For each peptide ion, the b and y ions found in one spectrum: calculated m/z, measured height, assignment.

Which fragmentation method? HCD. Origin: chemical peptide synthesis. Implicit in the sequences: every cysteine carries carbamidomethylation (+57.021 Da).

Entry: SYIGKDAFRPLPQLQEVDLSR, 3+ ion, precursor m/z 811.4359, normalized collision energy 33
175.119 31 y1
251.103 63 b2
364.187 6 b3
375.235 31 y3
490.262 6 y4
589.330 13 y5
664.330 6 b6
718.373 13 y6
846.432 14 y7
849.470 13 y14^2+
884.989 43 y15^2+
942.502 58 y16^2+
959.516 14 y8
1006.550 22 y17^2+
1035.061 100 y18^2+
1091.603 30 y19^2+
1184.627 10 y10
1394.764 15 y12

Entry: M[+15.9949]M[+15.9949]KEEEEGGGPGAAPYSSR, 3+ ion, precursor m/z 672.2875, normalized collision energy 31
175.119 6 y1
295.078 3 b2
305.153 16 y5^2+
340.672 2 y6^2+
349.183 5 y3
453.227 44 y9^2+
481.738 4 y10^2+
512.246 5 y4
527.197 3 b9^2+
552.216 3 b4
555.708 6 b10^2+
604.234 5 b11^2+
609.299 100 y5
632.745 13 b12^2+
668.263 4 b13^2+
680.336 52 y6
751.373 15 y7
808.395 32 y8
810.301 3 b6
905.448 26 y9
939.343 3 b7
962.469 5 y10
996.365 3 b8
1053.386 4 b9
1076.512 5 y12
1110.408 14 b10

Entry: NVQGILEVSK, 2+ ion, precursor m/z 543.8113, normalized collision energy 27
147.113 3 y1
214.119 51 b2
234.145 11 y2
333.213 10 y3
342.177 15 b3
399.199 5 b4
437.256 12 y8^2+
462.256 13 y4
486.790 8 y9^2+
575.340 21 y5
625.367 1 b6
688.424 8 y6
745.445 86 y7
754.409 1 b7
873.504 100 y8
972.572 2 y9

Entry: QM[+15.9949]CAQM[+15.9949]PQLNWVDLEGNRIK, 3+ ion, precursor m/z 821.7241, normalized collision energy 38
147.113 29 y1
276.101 29 b2
587.362 57 y5
635.228 16 b5
716.405 27 y6
782.263 23 b6
829.489 62 y7
841.455 21 y14^2+
944.516 100 y8
1043.584 58 y9
1229.664 32 y10
1343.707 38 y11
1456.791 22 y12
1681.902 13 y14

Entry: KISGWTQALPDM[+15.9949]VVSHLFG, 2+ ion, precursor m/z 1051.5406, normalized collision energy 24
473.251 9 y4
560.283 16 y5
572.319 8 b5
659.351 6 y6
673.367 5 b6
801.425 6 b7
872.462 13 b8
883.948 30 b16^2+
905.455 12 y8
930.951 7 y17^2+
940.490 100 b17^2+
985.547 52 b9
1014.025 76 b18^2+
1117.535 52 y10
1197.626 8 b11
1230.619 9 y11
1301.656 5 y12